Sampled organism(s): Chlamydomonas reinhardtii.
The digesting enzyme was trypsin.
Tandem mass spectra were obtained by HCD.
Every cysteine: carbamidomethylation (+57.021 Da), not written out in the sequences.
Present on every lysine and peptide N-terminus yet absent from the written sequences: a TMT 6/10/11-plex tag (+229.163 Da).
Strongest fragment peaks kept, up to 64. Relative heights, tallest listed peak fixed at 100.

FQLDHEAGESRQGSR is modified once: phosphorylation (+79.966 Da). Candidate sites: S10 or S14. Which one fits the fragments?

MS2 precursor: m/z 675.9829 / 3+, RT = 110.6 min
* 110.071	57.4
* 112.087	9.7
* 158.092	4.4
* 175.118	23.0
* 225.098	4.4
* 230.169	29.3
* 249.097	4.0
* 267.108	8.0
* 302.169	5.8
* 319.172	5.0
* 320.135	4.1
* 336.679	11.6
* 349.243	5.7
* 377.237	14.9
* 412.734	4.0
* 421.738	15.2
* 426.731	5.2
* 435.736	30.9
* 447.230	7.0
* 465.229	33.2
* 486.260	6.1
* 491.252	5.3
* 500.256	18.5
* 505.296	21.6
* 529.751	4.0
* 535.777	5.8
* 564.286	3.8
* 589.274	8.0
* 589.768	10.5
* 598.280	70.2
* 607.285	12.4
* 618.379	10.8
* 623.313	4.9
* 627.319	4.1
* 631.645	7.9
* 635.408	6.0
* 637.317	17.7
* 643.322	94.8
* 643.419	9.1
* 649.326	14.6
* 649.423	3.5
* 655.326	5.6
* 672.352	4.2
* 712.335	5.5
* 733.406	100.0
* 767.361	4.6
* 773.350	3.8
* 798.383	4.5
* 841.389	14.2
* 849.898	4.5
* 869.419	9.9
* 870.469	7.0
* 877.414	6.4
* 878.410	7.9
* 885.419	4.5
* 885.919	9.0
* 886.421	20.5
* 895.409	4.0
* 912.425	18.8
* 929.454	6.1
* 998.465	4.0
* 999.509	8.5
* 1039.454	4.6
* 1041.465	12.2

Looking at y5^2 at 302.169, y3 at 319.172 and y4 at 447.230, the match is with S10, not with S14. The modification lies on S10, hence FQLDHEAGES[+79.9663]RQGSR.

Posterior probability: 98%
Fragment ions:
110.071: Imm-H
112.087: Imm-R-17
158.092: y1-17
175.118: y1
230.169: whole tag
249.097: int. HE-18
267.108: int. HE
302.169: y5^2
319.172: y3
336.679: y6-98^2
349.243: a1
377.237: b1
426.731: b5-18^2
435.736: b5^2
447.230: y4
465.229: y9-98^2
491.252: b6-18^2
500.256: b6^2
505.296: b2
529.751: y10-98^2
535.777: b7^2
564.286: b8^2
598.280: y11-98^2
618.379: b3
643.322: parent-98^3
672.352: y6-98
712.335: y13-98^2
733.406: b4
870.469: b5
929.454: y9-98
999.509: b6